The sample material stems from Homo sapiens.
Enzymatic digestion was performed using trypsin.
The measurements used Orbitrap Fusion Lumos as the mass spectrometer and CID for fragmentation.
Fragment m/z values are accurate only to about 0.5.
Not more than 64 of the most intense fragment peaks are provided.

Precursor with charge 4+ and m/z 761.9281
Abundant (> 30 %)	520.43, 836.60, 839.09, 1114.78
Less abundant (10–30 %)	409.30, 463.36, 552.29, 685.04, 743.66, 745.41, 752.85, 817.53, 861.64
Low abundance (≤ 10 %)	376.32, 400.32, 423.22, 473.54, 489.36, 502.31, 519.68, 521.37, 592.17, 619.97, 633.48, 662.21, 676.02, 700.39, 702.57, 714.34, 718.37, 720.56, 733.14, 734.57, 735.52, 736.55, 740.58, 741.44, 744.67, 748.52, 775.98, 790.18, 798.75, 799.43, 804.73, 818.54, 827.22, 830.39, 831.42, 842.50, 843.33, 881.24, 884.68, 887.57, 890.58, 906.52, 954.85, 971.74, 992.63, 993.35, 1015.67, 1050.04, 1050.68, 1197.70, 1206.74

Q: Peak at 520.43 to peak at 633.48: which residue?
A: For a gap of 113.05, the match is leucine or isoleucine (L/I), with residue mass 113.08.

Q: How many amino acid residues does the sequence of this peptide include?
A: Length: 21 residues.

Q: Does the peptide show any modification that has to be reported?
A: Yes, as follows: a TMT 6/10/11-plex tag on the N-terminus, a TMT 6/10/11-plex tag on K1 and a TMT 6/10/11-plex tag on K21.

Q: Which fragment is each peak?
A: 839.09 = b10^2+, 1114.78 = b15^2+, 520.43 = y3, 685.04 = y11^2+, 409.30 = y6^2+, 817.53 = y6, 463.36 = y2, 992.63 = b13^2+, 1197.70 = b17-H2O^2+, 376.32 = y1, 633.48 = y4, 521.37 = y3 M+1, 720.56 = y5, 1206.74 = b17^2+, 818.54 = y6 M+1, 702.57 = y5-H2O, 887.57 = b11^2+

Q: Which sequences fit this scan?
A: [TMT6plex]-K[TMT6plex]QPPQIESFYPPLDEPSIGSK[TMT6plex]
Match confidence: confident